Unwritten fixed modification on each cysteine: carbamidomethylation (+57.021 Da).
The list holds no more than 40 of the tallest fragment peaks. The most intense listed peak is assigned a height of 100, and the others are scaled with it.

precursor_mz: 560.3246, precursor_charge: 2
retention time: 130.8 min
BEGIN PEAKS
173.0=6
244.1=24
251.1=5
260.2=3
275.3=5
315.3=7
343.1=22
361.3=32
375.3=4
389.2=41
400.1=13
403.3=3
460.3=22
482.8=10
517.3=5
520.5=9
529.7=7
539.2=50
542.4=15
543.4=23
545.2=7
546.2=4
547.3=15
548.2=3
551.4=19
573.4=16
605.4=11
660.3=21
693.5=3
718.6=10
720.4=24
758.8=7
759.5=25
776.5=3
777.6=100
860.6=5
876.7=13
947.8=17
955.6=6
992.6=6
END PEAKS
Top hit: (carb)-EAVGFLVTIK, fairly confident
Modifications: carbamylation on the N-terminus
Molecular formula: C52H86N12O15
Calculated monoisotopic mass: 1118.6336 Da
Intensity explained: 70%
Cleavages seen: 8 of 9
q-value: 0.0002
Protein: Dihydrolipoyllysine-residue succinyltransferase component of 2-oxoglutarate dehydrogenase complex (odhB, P16263)
Protein positions: 395-404
Species: Bacillus subtilis
Neutral mass: 1118.635 Da
Order not fixed by the main ion series: I9-K10
Ions assigned:
b1	173.0
b2	244.1
y2	260.2
a3	315.3
b3	343.1
y3	361.3
y7 2+	389.2
b4	400.1
y4	460.3
b5	547.3
b5 isotope	548.2
prec-H2O 2+	551.4
y5	573.4
b6	660.3
y6	720.4
b7 or y7-H2O	759.5
y7	777.6
b8	860.6
y8	876.7
y9	947.8
b9-H2O	955.6

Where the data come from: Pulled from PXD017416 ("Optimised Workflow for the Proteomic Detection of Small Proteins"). Organism: Bacillus subtilis subsp. subtilis str. 168. Recorded for this sample: strain: 168 trp+; material: cells; extract: Lys-C digest; method: LTQ Orbitrap Elite, CID. Fragmented by CID. The fragment scans are low resolution (about ±0.5 m/z).